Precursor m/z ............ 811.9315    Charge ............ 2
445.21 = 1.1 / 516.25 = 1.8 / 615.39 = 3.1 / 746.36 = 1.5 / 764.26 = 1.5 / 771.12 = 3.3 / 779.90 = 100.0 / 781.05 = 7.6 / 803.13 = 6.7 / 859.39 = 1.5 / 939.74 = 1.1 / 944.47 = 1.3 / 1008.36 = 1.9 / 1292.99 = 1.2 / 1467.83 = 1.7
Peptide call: (tmt)-SQAVMLSNVM(ox)AAR
How sure: highly likely, 90%
Chemical formula: C64[13C]4H120N19[15N]O21S2; Precursor error: +0.1 ppm; Backbone bonds with an ion: 3 of 12; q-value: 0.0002; Protein match: T-complex protein 1 subunit delta (PAPYR_8727, A0ABQ8UA52); Order not fixed by the main ion series: S1-Q2, M5-R13
Ion assignments: 445.21 b2, 516.25 b3, 615.39 b4, 803.13 precursor-H2O 2+

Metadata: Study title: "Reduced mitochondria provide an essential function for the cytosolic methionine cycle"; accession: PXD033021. The analysed material came from Paratrimastix pyriformis. Sample conditions: material: cells; tmt channels: differential centrifugation subcellular fractions (LOPIT). The digest was prepared with trypsin. Mass spectrometer: Orbitrap Fusion. Fragmentation method: CID. Fragment masses are of low resolution, good to about 0.5 m/z.